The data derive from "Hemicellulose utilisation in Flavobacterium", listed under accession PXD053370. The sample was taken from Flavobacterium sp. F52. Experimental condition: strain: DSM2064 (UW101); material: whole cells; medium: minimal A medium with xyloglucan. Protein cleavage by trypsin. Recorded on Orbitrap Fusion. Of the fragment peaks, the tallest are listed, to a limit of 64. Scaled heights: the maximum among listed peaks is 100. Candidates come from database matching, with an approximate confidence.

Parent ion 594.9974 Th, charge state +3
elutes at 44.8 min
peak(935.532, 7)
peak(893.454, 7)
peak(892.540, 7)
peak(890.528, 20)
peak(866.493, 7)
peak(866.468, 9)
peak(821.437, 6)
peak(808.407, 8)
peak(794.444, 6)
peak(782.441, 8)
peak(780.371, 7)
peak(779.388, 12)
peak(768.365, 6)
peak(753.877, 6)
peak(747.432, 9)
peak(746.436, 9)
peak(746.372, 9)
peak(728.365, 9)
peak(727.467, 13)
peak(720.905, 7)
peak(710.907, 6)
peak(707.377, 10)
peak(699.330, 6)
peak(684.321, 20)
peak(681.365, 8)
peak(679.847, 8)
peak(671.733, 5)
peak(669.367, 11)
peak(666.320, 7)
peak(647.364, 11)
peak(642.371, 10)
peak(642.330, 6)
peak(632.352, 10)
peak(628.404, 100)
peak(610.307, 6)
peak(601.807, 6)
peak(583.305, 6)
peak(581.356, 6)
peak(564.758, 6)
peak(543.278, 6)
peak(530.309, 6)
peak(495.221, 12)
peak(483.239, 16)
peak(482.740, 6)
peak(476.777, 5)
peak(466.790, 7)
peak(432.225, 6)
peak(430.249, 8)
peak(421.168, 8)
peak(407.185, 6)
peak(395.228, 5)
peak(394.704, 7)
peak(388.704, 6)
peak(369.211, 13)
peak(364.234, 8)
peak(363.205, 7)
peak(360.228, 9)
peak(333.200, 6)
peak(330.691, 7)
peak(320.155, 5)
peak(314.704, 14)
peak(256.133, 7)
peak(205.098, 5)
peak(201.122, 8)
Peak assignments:
628.40: y6
314.70: y6(2+)
727.47: y7 +V
364.23: y7(2+)
890.53: y8 +Y
360.23: b3 +IVF
707.38: b6 +SPY
893.45: b7 +W
369.21: internal PASI
495.22: internal FSPY
Possible peptides:
- IVFSPYWYVPASIIK: probable
Modifications: none | Molecular formula: C91H131N17O20 | Calculated mass: 1781.9756 Da | Mass error: -2.9 ppm | Matched intensity: 34% | Backbone bonds with an ion: 5 of 14 | Neutral mass: 1781.970 Da | Residues the ladder does not order: I1-F3, S4-Y6, P10-K15